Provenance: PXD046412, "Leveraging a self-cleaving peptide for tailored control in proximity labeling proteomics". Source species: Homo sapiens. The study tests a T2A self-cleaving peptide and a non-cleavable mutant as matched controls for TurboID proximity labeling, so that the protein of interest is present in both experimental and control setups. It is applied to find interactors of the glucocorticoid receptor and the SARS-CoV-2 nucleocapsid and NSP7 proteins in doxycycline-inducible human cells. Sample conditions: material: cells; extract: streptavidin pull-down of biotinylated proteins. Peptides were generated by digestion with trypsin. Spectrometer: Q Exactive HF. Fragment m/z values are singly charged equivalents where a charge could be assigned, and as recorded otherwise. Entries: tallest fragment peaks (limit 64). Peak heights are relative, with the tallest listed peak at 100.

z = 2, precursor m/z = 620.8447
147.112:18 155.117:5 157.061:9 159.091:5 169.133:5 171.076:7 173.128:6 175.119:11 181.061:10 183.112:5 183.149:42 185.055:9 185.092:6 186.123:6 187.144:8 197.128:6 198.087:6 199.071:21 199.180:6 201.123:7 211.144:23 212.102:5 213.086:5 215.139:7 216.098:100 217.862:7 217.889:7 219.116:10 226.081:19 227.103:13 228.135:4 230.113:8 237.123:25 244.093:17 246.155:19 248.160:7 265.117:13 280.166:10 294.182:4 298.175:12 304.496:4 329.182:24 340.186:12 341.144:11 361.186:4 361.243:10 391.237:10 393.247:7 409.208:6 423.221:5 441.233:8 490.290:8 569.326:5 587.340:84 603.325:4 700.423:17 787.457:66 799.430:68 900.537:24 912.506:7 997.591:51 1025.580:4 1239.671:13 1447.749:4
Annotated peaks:
mz,ion
147.112,y1 +K
248.160,y2 +T
361.243,y3 +L
490.290,y4 +E
587.340,y5 +P
700.423,y6 +L
787.457,y7 +S
900.537,y8 +L
997.591,y9 +P
244.093,b2 +NE
341.144,b3 +P
569.326,y5-H2O
226.081,b2-H2O
216.098,a2
173.128,internal-LS-CO
183.112,internal-LS-H2O
183.149,internal-PL-CO
187.144,internal-LT-CO
197.128,internal-LT-H2O
201.123,internal-LS
211.144,internal-PL
215.139,internal-LT
227.103,internal-EP
280.166,internal-PLS-H2O
298.175,internal-PLS
340.186,internal-EPL
441.233,internal-PELT
Best hit: NEPLSLPELTK (0.99)
PTMs: none
Molecular formula: C55H93N13O19
Precursor mass error: +3.0 ppm
From protein: Gem-associated protein 5 (GEMIN5, Q8TEQ6)
Location: 1426-1436
Observed mass: 1239.675 Da